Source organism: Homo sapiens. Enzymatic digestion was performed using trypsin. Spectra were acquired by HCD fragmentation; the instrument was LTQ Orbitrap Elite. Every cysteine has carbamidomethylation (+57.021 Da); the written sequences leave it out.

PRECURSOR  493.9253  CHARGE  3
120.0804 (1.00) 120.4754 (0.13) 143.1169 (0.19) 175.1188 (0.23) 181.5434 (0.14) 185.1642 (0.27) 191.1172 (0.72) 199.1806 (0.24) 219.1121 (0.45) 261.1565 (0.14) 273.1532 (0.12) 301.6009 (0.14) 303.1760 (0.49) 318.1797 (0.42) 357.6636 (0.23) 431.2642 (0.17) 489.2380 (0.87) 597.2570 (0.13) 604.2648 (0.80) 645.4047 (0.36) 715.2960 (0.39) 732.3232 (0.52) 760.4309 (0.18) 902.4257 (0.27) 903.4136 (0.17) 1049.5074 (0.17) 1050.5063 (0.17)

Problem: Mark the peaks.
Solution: 175.1188 y1+ +R | 303.1760 y2+ +Q | 489.2380 y4+ +GE | 604.2648 y5+ +D | 732.3232 y6+ +Q | 902.4257 y8+ +GI | 1049.5074 y9+ +F | 219.1121 b2+ +AF | 318.1797 b3+ +V | 431.2642 b4+ +I | 715.2960 y6-NH3+ | 357.6636 y6-H2O++ | 191.1172 a2+ | 261.1565 int(IF) | 120.0804 Imm-F | 1050.5063 y9+ iso1

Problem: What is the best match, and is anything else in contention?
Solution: AFVIFGIQDGEQR (almost certain, 99%)

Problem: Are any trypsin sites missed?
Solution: It has none.

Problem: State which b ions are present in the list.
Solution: b2, b3 and b4.

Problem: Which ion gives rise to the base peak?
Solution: The peak at m/z 120.0804 is Imm-F: the immonium ion of phenylalanine.

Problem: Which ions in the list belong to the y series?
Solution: y1, y2, y4, y5, y6, y8 and y9.